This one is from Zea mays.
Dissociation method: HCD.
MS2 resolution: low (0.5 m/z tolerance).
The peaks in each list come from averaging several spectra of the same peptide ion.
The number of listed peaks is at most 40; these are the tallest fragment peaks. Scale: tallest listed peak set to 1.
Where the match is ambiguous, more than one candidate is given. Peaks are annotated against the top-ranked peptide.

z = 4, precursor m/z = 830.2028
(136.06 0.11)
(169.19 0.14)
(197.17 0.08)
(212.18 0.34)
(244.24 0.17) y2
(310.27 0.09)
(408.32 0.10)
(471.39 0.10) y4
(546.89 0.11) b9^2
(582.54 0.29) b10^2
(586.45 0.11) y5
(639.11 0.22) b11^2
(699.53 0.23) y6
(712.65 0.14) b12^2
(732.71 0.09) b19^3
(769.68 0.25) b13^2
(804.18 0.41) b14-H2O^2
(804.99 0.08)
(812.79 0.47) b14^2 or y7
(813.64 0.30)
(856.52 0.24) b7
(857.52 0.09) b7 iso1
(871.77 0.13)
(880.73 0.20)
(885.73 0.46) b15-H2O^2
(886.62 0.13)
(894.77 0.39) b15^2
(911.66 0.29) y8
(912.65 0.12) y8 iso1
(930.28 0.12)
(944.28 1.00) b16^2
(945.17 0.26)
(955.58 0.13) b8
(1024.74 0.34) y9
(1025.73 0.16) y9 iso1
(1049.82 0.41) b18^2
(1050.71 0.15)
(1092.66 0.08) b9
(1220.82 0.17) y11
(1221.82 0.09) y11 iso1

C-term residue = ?
Lysine (K).

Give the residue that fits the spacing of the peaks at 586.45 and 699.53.
The match is leucine or isoleucine (L/I): gap 113.08, residue mass 113.08.

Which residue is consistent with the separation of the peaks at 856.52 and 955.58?
Gap 99.06: valine (V), residue mass 99.07.

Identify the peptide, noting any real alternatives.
{"LRENDLDVHALFNSYVPNPVLVIIDVQPK": "99%"}